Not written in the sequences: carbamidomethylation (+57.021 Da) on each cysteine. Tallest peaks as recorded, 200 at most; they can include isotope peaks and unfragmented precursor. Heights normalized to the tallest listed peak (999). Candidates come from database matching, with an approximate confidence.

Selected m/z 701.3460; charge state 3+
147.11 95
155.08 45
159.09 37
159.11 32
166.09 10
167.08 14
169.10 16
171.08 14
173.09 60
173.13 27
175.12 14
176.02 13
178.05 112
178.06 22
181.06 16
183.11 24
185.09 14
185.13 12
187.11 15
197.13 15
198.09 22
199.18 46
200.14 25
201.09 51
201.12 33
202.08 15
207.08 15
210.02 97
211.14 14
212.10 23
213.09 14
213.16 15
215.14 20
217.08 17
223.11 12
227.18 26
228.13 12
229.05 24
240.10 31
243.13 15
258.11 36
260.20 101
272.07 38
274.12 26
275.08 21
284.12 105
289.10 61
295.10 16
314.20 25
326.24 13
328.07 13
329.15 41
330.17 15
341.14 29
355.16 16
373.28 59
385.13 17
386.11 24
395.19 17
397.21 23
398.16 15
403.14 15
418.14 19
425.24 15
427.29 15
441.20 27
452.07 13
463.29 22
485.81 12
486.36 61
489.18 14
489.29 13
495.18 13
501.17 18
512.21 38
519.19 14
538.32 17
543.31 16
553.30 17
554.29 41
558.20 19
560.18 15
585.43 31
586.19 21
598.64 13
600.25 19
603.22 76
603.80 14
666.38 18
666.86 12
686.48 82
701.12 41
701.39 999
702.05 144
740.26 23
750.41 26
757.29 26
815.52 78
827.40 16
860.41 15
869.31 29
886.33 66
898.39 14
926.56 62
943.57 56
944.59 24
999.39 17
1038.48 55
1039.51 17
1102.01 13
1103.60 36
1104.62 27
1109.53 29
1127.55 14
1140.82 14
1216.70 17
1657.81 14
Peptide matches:
  AEQCNPGELCQETVLLIK [99%]
PTMs: only the fixed ones | Monoisotopic mass: 2101.0184 Da | Precursor error: -1.0 ppm | Organism: Mus musculus | Stretches of unproven order: A1-E2, P6-G7
Labelled peaks:
- 284.12: int(PGE)
- 260.20: y2
- 147.11: y1
- 686.48: y6
- 815.52: y7
- 603.22: b5
- 886.33: b8
- 926.56: y8-NH3
- 486.36: y4
- 173.09: a2
- 373.28: y3
- 943.57: y8
- 201.09: b2
- 329.15: b3
- 1103.60: y9
- 585.43: y5
- 869.31: b8-NH3
- 757.29: b7
- 750.41: y13^2
- 314.20: int(TVL)
- 397.21: int(PGEL)
- 740.26: b7-NH3
- 463.29: y8-H2O^2
- 586.19: b5-NH3
- 418.14: int(EQC)
- 1216.70: y10
- 543.31: y9-H2O^2
- 398.16: int(NPGE)
- 330.17: int(ETV)
- 427.29: int(TVLL)
- 403.14: int(QCN)
- 519.19: int(CQET)
- 489.18: b4
- 326.24: int(VLL)

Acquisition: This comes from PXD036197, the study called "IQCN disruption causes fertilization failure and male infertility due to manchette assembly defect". Origin (species): Mus musculus. The study examines how loss of the IQ-motif protein IQCN causes sperm head defects and fertilization failure. Calmodulin was immunoprecipitated from testes of wild-type and Iqcn knockout mice (two per group) and co-precipitated proteins were quantified label-free by LC-MS to find calmodulin-binding proteins altered by IQCN loss. Recorded for this sample: strain: C57BL/6J; material: testis; time: 8 weeks of age; extract: calmodulin immunoprecipitation eluate. Digested with trypsin. Acquisition instrument: Q Exactive HF. Processing: isotope clusters collapsed and converted to charge 1; other peaks left as measured.